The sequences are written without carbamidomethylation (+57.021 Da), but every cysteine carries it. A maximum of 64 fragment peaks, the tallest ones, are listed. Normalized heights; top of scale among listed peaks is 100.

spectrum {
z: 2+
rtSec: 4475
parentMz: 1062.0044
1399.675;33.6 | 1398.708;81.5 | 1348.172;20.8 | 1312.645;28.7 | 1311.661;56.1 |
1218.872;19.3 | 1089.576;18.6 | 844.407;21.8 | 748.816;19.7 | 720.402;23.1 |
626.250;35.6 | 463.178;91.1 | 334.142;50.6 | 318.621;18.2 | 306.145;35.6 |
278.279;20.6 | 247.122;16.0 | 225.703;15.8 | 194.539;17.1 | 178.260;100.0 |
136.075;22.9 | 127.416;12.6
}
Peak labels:
b4 463.178
y12 1398.708
y11 1311.661
b3 334.142
a3 306.145
b5 626.250
imm(Y) 136.075
y7 844.407
Proposed peptide: (ac)-AGYEYVSPEQLSGFDKYK 90%
Molecular formula: C98H139N21O32
Calculated mass: 2121.9895 Da
Precursor error: +2.2 ppm
Backbone bonds with an ion: 6 of 17
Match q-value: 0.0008
Source protein: Ethanolaminephosphotransferase 1 (Selenoi, Q80TA1)
Protein positions: 2-19
Stretches of unproven order: A1-Y3, P8-L11, S12-K18

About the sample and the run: This one is from Mus musculus. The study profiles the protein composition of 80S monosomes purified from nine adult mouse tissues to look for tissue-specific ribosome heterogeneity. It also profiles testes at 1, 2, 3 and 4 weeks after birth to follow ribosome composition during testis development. Conditions of this sample: material: liver; time: adult; extract: 80S ribosome (monosome) proteins. Digestion enzyme: trypsin. Fragment spectra were generated by HCD and measured on Orbitrap Fusion Lumos.